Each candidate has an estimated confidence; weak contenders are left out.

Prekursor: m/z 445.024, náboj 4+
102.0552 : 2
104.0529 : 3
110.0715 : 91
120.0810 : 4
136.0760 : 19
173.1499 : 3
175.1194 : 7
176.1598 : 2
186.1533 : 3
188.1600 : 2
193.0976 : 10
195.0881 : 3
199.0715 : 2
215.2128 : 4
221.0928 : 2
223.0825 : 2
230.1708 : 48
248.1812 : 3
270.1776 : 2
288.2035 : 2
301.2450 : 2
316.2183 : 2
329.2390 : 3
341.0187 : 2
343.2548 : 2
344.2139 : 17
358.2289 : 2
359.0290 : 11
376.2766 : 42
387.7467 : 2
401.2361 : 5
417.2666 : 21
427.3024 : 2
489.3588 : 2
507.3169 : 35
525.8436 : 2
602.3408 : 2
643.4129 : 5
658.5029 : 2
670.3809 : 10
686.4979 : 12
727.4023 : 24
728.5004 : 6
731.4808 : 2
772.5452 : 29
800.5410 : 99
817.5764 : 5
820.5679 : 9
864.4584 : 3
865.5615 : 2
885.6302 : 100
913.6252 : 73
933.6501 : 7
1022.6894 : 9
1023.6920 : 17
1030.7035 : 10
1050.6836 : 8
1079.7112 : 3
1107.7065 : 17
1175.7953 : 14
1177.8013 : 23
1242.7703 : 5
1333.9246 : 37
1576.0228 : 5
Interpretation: [TMT6plex]-VK[TMT6plex]NIHGYMK[TMT6plex]
P(correct): 99%
Alternatives: none
Elemental formula: C73[13C]12H140N17[15N]3O18S
Calculated monoisotopic mass: 1776.0689 Da
Matched intensity: 72%
Bond coverage: 8 of 8
Source protein: DNA repair protein RAD50 (RAD50, Q92878)
Location: 951-959
Protein's organism: Homo sapiens
Order not shown by the fragments: none
Interpreted peaks: 104.0529 (imm. M) | 110.0715 (imm. H) | 136.0760 (imm. Y) | 193.0976 (int GY-CO) | 195.0881 (int HG) | 221.0928 (int GY) | 230.1708 (cleaved tag) | 301.2450 (a1) | 329.2390 (b1) | 376.2766 (y1) | 507.3169 (y2) | 525.8436 (b5++) | 658.5029 (a2) | 670.3809 (y3) | 686.4979 (b2) | 727.4023 (y4) | 772.5452 (a3) | 800.5410 (b3) | 864.4584 (y5) | 885.6302 (a4) | 913.6252 (b4) | 1022.6894 (a5) | 1050.6836 (b5) | 1079.7112 (a6) | 1107.7065 (b6)

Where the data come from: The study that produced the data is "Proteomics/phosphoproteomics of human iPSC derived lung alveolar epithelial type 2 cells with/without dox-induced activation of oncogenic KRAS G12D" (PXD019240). Source organism: Homo sapiens. Sample conditions: strain: iPSC line with NKX2-1 GFP and SFTPC tdTomato reporters; material: iPSC-derived alveolar epithelial type 2 cells; genotype: doxycycline-inducible KRAS G12D in AAVS1; extract: whole proteome; tmt mix: doxycycline vs vehicle. For digestion, trypsin was used. The spectra were recorded on Q Exactive HF-X. Fragment m/z values are singly charged equivalents where a charge could be assigned, and as recorded otherwise.